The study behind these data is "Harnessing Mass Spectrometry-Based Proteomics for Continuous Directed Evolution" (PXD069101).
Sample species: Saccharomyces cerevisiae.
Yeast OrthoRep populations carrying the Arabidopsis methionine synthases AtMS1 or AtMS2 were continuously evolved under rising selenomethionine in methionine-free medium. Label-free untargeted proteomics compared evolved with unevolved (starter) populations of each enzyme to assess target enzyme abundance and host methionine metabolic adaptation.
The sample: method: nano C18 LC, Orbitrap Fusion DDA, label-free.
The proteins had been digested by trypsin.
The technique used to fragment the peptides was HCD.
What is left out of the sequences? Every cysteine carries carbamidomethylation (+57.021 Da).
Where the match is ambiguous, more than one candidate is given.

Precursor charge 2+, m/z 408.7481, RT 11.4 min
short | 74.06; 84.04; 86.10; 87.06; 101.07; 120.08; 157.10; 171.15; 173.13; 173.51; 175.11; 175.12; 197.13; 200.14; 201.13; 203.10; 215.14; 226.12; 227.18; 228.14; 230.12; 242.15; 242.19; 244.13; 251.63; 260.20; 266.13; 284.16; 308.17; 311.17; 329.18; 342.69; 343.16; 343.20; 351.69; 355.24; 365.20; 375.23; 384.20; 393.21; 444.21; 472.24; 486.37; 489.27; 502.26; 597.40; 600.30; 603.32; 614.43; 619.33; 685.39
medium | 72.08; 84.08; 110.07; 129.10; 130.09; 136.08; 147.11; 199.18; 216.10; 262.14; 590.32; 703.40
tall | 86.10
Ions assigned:
147.11 y1
262.14 y2
375.23 y3
489.27 y4
590.32 y5
703.40 y6
227.18 b2
129.10 y1-H2O
130.09 y1-NH3
244.13 y2-H2O
472.24 y4-NH3
685.39 y6-H2O
343.20 y6-H2O^2+
199.18 a2
197.13 int. LT-H2O
200.14 int. NL-CO
215.14 int. LT
216.10 int. TN
228.14 int. NL
311.17 int. LTN-H2O
329.18 int. LTN
343.16 int. NLD
444.21 int. TNLD
74.06 imm. T
84.08 imm. K-NH3
86.10 imm. L/I
87.06 imm. N
Candidate sequences:
  LLTNLDK (90%)
PTMs: none; Elemental formula: C36H65N9O12; Monoisotopic mass: 815.4753 Da; Mass error: +7.8 ppm; Share of listed intensity explained: 71%; Order taken from the database: none